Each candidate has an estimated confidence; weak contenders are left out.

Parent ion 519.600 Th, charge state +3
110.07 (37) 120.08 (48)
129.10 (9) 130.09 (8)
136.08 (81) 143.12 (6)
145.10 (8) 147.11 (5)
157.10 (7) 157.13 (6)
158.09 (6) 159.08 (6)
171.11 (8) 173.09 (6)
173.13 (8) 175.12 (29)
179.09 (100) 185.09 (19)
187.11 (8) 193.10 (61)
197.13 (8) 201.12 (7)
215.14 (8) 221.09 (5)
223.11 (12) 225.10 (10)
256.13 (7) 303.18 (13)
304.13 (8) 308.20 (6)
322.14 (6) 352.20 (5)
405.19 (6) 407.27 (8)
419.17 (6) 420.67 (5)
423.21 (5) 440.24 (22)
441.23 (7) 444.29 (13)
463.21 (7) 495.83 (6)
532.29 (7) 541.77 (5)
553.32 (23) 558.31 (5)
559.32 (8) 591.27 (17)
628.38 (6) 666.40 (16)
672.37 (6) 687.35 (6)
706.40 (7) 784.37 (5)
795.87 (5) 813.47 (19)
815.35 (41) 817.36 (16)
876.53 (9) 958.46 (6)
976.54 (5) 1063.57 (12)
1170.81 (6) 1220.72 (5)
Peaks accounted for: 110.07 is immonium H | 120.08 is immonium F | 136.08 is immonium Y | 145.10 is internal TA-CO | 158.09 is y1-NH3 | 159.08 is internal AS | 173.09 is internal TA | 175.12 is y1 | 193.10 is a2 | 221.09 is b2 | 303.18 is y2 | 304.13 is b3-H2O | 322.14 is b3 | 423.21 is y3-NH3 | 440.24 is y3 | 532.29 is y8++ | 553.32 is y4 | 666.40 is y5 | 813.47 is y6 | 976.54 is y7 | 1063.57 is y8
Call: GYTTASYFLLHQR
Probability correct: 99%
Explained intensity: 48%
Bonds covered: 10 of 12
Order not shown by the fragments: G1-Y2, T4-A5

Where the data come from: The sample: run type: standard. The data were collected using HCD fragmentation. Origin: chemical peptide synthesis.